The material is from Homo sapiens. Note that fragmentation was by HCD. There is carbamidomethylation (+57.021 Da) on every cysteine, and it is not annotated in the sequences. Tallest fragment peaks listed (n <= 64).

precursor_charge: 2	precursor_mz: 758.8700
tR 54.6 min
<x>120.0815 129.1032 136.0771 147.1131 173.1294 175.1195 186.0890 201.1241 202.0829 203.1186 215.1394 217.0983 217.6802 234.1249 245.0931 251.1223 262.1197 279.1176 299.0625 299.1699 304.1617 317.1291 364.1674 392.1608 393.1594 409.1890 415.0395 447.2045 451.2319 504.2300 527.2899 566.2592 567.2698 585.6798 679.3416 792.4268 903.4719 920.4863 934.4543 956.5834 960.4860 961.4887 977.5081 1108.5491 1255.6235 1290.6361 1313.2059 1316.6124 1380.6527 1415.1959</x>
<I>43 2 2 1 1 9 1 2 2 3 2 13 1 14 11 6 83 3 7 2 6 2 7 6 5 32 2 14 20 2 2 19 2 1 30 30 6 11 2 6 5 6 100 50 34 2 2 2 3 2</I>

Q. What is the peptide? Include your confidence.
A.
* FNFMGQLLDFER, 99%

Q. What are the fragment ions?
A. 120.08 (imm F), 175.12 (y1), 186.09 (internal-GQ), 234.12 (a2), 245.09 (b2-NH3), 251.12 (internal-FM-CO), 262.12 (b2), 279.12 (internal-FM), 299.17 (internal-GQL), 304.16 (y2), 317.13 (internal-MGQ), 392.16 (b3-NH3), 393.16 (internal-NFM), 409.19 (b3), 451.23 (y3), 566.26 (y4), 679.34 (y5), 792.43 (y6), 920.49 (y7), 934.45 (b8-NH3), 960.49 (y8-NH3), 961.49 (y8-NH3 isotope), 977.51 (y8), 1108.55 (y9), 1255.62 (y10)

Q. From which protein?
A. Dual specificity protein phosphatase 9 (DUSP9, Q99956), residues 331 to 342; the same sequence is also encoded elsewhere (other genes: 2).